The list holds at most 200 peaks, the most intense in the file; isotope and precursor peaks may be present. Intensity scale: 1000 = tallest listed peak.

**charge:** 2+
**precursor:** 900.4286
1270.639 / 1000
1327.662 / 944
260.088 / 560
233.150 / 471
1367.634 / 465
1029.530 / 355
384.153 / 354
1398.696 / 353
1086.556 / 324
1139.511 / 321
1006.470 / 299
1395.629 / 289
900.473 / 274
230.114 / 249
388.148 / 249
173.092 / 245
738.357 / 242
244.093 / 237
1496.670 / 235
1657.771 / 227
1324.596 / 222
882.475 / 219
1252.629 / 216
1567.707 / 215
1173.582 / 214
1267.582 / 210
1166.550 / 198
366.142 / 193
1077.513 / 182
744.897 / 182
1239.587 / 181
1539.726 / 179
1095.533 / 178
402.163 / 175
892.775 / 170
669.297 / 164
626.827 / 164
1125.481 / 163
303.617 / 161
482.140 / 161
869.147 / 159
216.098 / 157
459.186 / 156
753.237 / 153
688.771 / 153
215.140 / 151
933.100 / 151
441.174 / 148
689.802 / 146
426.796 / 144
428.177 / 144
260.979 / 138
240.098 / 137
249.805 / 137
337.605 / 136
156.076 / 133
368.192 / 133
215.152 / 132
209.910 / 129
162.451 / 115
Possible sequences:
#1 AASGDAGPSGPRDQGATATL | very strong
Modifications: none
Molecular formula: C72H118N24O30
Share of listed intensity explained: 62%
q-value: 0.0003
Protein: Probable E3 ubiquitin-protein ligase rnf113 (rnf-113, O17917)
Neutral mass: 1798.843 Da
Fragment assignments: y2 233.150, y10 1029.530, y11 1086.556, y12 1173.582, y13 1270.639, y14 1327.662, y15 1398.696, y18 1657.771, b3 230.114, b5 402.163, b13 1139.511, b14 1267.582, b15 1324.596, b16 1395.629, b17 1496.670, b18 1567.707, y2-H2O 215.140, y13-H2O 1252.629, y13-H2O^2 626.827, b5-H2O 384.153, b12-H2O 1006.470, b16-NH3^2 689.802, a16 1367.634, AT internal 173.092, ASG internal 216.098, DQ internal 244.093, SGD internal 260.088

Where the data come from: The sample under study is from Caenorhabditis elegans. Proteolysis: chymotrypsin.